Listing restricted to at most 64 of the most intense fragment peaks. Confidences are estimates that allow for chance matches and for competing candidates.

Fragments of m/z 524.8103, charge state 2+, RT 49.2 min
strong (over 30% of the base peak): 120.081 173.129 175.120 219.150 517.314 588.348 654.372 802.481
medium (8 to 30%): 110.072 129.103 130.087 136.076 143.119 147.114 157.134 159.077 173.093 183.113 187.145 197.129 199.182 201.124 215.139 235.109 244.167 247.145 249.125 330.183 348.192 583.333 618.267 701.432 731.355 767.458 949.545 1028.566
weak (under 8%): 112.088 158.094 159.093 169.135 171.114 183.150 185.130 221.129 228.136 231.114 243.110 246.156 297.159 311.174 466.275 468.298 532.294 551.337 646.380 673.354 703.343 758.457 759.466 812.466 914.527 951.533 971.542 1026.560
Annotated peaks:
m/z 175.120: y1
m/z 246.156: y2
m/z 517.314: y5
m/z 588.348: y6
m/z 701.432: y7
m/z 802.481: y8
m/z 949.545: y9
m/z 247.145: b2
m/z 348.192: b3
m/z 158.094: y1-NH3
m/z 466.275: y9-H2O(2+)
m/z 330.183: b3-H2O
m/z 219.150: a2
m/z 143.119: internal-GL-CO
m/z 157.134: internal-LA-CO
m/z 171.114: internal-GL
m/z 173.093: internal-TA
m/z 185.130: internal-LA
m/z 187.145: internal-TL-CO
m/z 197.129: internal-TL-H2O
m/z 215.139: internal-TL
m/z 221.129: internal-FT-CO
m/z 231.114: internal-FT-H2O
m/z 249.125: internal-FT
m/z 112.088: immonium R-NH3
m/z 120.081: immonium F
Top hit: VFTLAGLTAR
Confidence: 99%
PTMs: none | Elemental formula: C48H81N13O13 | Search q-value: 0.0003 | Order taken from the database: G6-T8
Likely co-fragmented peptide: ISITGAGGFIASHIAR, charge 3, m/z 524.29; its peaks: b2 201.124, y5 583.333, y6 654.372, y7 767.458, y8 914.527, y9 971.542, y10 1028.566

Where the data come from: Peptides were generated by digestion with trypsin. Fragmentation was carried out by HCD.